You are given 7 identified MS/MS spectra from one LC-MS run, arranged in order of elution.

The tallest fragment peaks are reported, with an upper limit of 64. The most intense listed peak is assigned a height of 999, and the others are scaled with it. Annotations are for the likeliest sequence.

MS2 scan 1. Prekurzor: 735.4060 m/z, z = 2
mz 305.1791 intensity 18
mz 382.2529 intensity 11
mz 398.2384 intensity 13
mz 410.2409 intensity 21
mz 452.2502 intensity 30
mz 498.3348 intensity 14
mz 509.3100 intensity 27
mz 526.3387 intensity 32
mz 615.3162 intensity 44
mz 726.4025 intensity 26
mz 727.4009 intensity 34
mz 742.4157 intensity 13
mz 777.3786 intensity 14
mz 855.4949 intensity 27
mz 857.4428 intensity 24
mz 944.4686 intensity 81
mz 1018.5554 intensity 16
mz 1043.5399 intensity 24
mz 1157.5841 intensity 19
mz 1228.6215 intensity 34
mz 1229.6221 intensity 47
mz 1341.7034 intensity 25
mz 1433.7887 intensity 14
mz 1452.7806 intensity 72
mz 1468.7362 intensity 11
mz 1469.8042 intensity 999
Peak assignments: y3 305.1791 | y4 452.2502 | y5 615.3162 | y7 857.4428 | y8 944.4686 | y9 1043.5399 | y10 1157.5841 | y11 1228.6215 | y12 1341.7034 | b5 526.3387 | b7 742.4157 | b8 855.4949 | b9 1018.5554 | b4-NH3 410.2409 | b5-NH3 509.3100 | precursor-H2O++ 726.4025 | precursor 1469.8042 | int. LANV 398.2384 | y11 isotope 1229.6221
Top hit: KLANVSEIYFGTK
Certainty: 99%
Lower-ranked matches: n/a

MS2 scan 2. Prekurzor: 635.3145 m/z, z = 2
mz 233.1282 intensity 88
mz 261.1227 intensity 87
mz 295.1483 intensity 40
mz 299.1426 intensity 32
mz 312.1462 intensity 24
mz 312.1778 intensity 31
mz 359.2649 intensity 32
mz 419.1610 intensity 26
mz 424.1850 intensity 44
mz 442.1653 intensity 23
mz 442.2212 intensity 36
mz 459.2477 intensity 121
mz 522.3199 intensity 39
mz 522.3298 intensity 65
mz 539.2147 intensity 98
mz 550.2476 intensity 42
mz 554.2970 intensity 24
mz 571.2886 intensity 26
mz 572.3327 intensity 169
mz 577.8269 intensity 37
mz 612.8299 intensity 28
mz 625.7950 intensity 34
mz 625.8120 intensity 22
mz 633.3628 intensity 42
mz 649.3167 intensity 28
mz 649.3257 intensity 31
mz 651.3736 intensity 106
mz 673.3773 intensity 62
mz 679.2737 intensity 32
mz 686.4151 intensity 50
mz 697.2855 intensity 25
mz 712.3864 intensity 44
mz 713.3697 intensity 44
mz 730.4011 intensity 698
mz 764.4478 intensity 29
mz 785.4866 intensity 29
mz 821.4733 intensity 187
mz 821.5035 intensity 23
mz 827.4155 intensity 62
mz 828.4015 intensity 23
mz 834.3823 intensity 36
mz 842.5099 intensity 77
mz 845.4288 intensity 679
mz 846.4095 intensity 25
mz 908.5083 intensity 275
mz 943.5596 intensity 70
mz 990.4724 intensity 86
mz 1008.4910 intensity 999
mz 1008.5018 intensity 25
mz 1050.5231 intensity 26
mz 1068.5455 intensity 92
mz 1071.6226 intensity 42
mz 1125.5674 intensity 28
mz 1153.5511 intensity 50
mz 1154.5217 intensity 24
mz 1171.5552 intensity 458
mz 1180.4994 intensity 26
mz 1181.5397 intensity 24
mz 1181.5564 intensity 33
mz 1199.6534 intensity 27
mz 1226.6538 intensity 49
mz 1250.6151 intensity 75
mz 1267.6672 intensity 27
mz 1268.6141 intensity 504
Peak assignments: y3 359.2649 | y4 522.3298 | y5 651.3736 | y6 764.4478 | y7 821.4733 | y8 908.5083 | y9 1068.5455 | y10 1125.5674 | y5-H2O 633.3628 | y9-H2O 1050.5231
Top hit: SGGC(cam)SGLEYVLK
Certainty: 90%
Lower-ranked matches: n/a

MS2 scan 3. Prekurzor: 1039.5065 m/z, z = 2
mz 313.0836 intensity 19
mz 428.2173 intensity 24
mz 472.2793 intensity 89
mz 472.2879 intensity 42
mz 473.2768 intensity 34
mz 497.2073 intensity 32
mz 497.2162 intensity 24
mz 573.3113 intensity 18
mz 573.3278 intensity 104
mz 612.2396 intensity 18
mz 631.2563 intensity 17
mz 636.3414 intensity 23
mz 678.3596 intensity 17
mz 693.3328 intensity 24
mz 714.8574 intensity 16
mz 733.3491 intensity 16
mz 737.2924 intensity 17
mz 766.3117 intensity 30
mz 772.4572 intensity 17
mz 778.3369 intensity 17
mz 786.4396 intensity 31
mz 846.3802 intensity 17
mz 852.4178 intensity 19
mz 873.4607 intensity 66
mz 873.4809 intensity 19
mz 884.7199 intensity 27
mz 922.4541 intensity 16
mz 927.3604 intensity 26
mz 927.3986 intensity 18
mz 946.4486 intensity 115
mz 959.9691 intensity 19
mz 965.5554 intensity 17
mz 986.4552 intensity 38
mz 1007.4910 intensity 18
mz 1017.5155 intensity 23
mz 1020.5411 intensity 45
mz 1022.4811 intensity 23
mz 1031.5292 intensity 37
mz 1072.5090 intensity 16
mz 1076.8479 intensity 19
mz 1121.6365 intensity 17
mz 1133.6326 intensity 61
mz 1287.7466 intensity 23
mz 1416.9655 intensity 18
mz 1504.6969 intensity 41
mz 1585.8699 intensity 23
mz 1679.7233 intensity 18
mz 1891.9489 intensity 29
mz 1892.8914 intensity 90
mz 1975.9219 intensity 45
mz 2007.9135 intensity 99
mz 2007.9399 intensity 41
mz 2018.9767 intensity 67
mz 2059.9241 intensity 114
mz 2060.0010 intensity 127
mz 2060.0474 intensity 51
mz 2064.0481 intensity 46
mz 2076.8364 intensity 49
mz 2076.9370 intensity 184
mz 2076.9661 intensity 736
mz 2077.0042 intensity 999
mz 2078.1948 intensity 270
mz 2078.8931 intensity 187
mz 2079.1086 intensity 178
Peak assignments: y4 472.2793 | y5 573.3278 | y7 786.4396 | y8 873.4607 | y9 1020.5411 | y10 1133.6326 | y16++ 946.4486 | b4 497.2073 | b8-H2O 927.3604
Top hit: SVYM(ox)NNGYLFSNVTPVEK
Certainty: 90%
Lower-ranked matches: n/a

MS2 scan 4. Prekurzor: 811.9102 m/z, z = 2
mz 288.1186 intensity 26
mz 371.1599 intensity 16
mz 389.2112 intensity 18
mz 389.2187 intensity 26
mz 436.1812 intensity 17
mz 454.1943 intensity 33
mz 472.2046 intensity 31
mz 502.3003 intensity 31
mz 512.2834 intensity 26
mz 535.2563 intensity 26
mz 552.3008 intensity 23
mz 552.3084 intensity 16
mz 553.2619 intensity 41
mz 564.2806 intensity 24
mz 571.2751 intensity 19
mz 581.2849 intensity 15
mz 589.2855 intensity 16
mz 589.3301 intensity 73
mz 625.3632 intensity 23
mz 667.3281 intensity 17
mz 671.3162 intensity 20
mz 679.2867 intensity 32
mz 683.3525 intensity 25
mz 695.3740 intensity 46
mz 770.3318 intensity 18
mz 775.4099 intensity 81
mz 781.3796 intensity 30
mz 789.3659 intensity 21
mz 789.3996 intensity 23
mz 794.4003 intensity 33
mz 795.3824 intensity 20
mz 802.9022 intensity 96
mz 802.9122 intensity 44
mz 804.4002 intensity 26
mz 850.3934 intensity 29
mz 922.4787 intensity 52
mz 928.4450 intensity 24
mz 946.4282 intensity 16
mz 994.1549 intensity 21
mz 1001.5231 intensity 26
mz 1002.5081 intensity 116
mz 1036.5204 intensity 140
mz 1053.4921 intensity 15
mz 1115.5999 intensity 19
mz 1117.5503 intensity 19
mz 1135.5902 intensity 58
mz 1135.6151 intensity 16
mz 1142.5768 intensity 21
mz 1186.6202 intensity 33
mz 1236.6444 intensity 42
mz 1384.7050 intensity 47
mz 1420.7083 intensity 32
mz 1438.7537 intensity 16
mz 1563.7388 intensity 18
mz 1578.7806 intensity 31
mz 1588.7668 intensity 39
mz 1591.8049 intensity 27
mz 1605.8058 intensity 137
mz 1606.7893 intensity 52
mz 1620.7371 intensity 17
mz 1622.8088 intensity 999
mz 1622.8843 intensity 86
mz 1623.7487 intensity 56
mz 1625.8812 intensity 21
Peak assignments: y4 552.3008 | y5 667.3281 | y6 781.3796 | y7 928.4450 | y9 1142.5768 | y11 1384.7050 | b6 695.3740 | b5-H2O 564.2806 | precursor-H2O++ 802.9022 | precursor 1622.8088
Top hit: HTLETIFNDYIEK
Certainty: 90%
Lower-ranked matches: n/a
Probably mixed in: DATTTVNFWSINQK (2+, m/z 812.91): b3 288.1186 | y3 389.2187 | y4 502.3003 | b6 589.2855 | y5 589.3301 | y6 775.4099 | b8 850.3934 | y7 922.4787 | y8 1036.5204 | y9 1135.5902 | y10 1236.6444

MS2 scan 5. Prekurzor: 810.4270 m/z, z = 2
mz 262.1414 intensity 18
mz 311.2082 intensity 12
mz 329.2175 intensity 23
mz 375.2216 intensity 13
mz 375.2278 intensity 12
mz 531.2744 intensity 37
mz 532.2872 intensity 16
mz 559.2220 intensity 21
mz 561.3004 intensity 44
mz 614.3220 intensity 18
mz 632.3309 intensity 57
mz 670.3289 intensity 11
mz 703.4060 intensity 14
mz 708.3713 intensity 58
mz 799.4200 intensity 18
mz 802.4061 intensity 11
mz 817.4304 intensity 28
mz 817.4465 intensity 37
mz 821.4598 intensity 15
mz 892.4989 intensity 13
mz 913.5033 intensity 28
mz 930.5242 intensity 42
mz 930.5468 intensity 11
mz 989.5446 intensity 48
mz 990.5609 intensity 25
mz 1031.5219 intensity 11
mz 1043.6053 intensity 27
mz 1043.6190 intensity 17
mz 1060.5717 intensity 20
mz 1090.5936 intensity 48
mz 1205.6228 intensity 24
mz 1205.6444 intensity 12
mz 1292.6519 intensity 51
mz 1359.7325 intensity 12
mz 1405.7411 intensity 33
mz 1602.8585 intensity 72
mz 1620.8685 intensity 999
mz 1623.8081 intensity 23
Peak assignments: y3 375.2216 | y6 703.4060 | y7 817.4465 | y8 930.5242 | y9 1043.6053 | y7-H2O 799.4200 | y8-NH3 913.5033 | b5-H2O 559.2220
Top hit: ETTNMLINTLNEVK
Certainty: 90%
Lower-ranked matches: n/a
Probably mixed in: SKLSDTPAIFWLDK (2+, m/z 810.94): y2 262.1414 | b3 329.2175 | b5 531.2744 | y4 561.3004 | y5 708.3713 | y6 821.4598 | y8 989.5446 | b10 1060.5717 | y9 1090.5936 | y10 1205.6228 | y11 1292.6519 | b12 1359.7325 | y12 1405.7411

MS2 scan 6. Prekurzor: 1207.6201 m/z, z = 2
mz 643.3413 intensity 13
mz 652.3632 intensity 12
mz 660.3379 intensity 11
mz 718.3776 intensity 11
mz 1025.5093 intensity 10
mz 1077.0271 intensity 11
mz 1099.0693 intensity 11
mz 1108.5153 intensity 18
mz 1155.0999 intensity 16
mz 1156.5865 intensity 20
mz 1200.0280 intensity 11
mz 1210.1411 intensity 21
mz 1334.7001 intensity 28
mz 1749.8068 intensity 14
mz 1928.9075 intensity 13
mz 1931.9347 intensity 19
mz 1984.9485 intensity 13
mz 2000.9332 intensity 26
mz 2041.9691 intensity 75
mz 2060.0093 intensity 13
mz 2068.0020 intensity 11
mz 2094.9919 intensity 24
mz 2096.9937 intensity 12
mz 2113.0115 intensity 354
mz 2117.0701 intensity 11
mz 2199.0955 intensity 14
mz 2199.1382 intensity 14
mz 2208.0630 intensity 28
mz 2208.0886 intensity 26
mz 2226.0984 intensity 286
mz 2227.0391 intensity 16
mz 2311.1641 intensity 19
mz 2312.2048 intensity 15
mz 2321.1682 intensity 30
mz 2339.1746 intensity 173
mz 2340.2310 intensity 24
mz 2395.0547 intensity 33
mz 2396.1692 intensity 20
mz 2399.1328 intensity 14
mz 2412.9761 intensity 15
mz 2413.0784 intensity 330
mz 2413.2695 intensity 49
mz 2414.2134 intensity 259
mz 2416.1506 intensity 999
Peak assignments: b11 1108.5153 | b13 1334.7001 | b19 2041.9691 | b20 2113.0115 | b21 2226.0984 | b22 2339.1746 | b20-H2O 2094.9919 | b21-H2O 2208.0886 | b22-H2O 2321.1682 | precursor 2414.2134
Top hit: LEIAEGADHTALLSAEEYQAIIG
Certainty: 90%
Lower-ranked matches: n/a

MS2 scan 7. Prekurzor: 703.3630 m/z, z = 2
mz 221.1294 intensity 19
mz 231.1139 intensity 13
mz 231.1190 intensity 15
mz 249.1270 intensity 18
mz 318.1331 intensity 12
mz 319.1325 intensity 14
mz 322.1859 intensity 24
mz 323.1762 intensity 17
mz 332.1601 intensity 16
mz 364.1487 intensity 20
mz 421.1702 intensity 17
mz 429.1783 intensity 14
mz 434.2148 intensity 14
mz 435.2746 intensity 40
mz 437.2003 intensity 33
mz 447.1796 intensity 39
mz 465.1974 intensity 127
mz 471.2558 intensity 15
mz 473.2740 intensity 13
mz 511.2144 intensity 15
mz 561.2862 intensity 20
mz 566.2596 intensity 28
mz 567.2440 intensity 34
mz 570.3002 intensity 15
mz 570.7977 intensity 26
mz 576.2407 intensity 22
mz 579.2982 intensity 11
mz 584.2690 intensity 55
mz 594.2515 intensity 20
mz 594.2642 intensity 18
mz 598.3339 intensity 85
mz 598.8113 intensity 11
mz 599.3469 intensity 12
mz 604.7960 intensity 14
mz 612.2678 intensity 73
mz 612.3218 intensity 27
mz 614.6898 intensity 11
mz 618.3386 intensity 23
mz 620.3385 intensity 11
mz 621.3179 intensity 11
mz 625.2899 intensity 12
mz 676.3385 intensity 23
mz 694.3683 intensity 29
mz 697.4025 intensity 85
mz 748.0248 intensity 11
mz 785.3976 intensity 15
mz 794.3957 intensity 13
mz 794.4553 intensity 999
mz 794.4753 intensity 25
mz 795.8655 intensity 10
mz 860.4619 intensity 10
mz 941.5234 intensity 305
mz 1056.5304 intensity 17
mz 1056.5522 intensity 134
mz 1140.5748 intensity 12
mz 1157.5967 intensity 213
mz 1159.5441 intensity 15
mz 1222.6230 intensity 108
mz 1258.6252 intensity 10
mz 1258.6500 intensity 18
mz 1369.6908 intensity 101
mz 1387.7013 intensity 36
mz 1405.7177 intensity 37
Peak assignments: y2 322.1859 | y3 435.2746 | y4 598.3339 | y5 697.4025 | y6 794.4553 | y7 941.5234 | y8 1056.5522 | y9 1157.5967 | y9++ 579.2982 | y10 1258.6500 | b2 249.1270 | b4 465.1974 | b5 612.2678 | y9-NH3 1140.5748 | y9-H2O++ 570.3002 | y10-NH3++ 621.3179 | b2-H2O 231.1139 | b3-H2O 332.1601 | b5-H2O 594.2515 | a2 221.1294 | a4 437.2003 | a5 584.2690 | precursor 1405.7177 | int. TDF 364.1487 | int. PVYL 473.2740
Top hit: FTTDFPVYLFR
Certainty: 99%
Lower-ranked matches: n/a

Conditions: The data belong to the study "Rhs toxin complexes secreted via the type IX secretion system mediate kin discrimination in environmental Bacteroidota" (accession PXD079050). Biological source: Chryseobacterium nematophagum. Recorded for this sample: material: culture supernatant (secreted proteins); time: overnight culture; extract: TCA precipitation. Proteolysis: trypsin. The peptides were measured on timsTOF HT.